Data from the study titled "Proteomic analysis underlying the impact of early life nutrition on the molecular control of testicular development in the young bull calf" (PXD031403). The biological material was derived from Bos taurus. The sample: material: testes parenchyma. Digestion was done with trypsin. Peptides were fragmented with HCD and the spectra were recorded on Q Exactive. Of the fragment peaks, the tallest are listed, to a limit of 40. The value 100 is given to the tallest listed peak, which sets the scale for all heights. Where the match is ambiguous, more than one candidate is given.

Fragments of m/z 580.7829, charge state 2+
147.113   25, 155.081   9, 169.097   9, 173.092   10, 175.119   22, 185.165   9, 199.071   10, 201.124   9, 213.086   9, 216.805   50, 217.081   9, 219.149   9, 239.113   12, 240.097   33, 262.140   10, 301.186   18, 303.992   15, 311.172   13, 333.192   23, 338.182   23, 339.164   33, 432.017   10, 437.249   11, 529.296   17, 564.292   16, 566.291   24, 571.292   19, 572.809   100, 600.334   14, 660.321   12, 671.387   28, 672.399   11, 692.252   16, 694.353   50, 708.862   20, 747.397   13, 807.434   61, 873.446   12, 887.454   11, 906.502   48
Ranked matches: {"EGSSEGPAIWK": 0.85}
Modifications: none | Formula: C51H77N13O18 | Monoisotopic mass: 1159.5510 Da | Matched intensity: 10% | Backbone bonds with an ion: 4 of 10 | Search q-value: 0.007 | Residues whose order the peaks leave open: E1-S3, S4-E5, G6-I9
Explained peaks:
m/z 147.113: y1
m/z 333.192: y2
m/z 671.387: y6
m/z 887.454: y8